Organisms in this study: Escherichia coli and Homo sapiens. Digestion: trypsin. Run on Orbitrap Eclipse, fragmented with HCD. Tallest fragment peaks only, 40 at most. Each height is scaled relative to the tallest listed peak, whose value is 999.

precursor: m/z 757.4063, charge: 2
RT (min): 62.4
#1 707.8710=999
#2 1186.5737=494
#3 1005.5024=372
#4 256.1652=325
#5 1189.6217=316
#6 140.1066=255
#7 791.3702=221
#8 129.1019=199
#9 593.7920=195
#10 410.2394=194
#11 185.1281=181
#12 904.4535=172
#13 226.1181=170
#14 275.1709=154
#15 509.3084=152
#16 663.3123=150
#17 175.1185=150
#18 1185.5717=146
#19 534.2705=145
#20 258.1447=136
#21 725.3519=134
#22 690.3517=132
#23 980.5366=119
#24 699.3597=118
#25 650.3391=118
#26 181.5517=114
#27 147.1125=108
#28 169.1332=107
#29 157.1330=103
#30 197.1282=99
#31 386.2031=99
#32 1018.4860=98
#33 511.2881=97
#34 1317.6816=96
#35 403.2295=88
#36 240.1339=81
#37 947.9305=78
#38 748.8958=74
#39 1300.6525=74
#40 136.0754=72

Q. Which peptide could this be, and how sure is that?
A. VPQK[Propionyl]TIQEMQQK
Estimated confidence: high, 90%
Could also be: none

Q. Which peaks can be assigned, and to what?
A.
| m/z | ion |
|---|---|
| 147.1125 | y1 +K |
| 275.1709 | y2 +Q |
| 403.2295 | y3 +Q |
| 534.2705 | y4 +M |
| 663.3123 | y5 +E |
| 791.3702 | y6 +Q |
| 904.4535 | y7 +I |
| 1005.5024 | y8 +T |
| 1189.6217 | y9 +K[Propionyl] |
| 1317.6816 | y10 +Q |
| 707.8710 | y11 2+ +P |
| 197.1282 | b2 +VP |
| 509.3084 | b4 +QK[Propionyl] |
| 980.5366 | b8 |
| 129.1019 | y1-H2O |
| 258.1447 | y2-NH3 |
| 386.2031 | y3-NH3 |
| 1300.6525 | y10-NH3 |
| 650.3391 | y10-H2O 2+ |
| 699.3597 | y11-NH3 2+ |
| 169.1332 | a2 |
| 748.8958 | parent-NH3 2+ |
| 226.1181 | int(PQ) |
| 410.2394 | int(PQK[Propionyl]) |
| 511.2881 | int(PQK[Propionyl]T) |